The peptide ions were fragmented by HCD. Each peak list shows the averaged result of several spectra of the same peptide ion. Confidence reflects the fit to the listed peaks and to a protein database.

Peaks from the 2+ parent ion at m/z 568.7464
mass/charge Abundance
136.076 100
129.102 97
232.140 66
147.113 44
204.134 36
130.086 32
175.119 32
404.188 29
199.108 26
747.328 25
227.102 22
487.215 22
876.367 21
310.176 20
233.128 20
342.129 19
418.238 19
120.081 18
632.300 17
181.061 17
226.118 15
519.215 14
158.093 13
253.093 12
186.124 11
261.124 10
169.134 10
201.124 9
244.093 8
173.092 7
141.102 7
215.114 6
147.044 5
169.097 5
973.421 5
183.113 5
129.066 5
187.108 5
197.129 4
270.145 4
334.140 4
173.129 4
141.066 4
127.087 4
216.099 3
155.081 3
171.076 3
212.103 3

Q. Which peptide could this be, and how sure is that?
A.
1. YPEDLDGDGR: near certain

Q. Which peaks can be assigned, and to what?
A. y1 at 175.119, y2 at 232.140, y4 at 404.188, y5 at 519.215, y6 at 632.300, y7 at 747.328, y8 at 876.367, y9 at 973.421, y9++ at 487.215, b2 at 261.124, y1-NH3 at 158.093, y2-NH3 at 215.114, a2 at 233.128, internal PE-CO at 199.108, internal PE at 227.102, internal PED at 342.129, imm. Y at 136.076

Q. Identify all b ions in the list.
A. b2.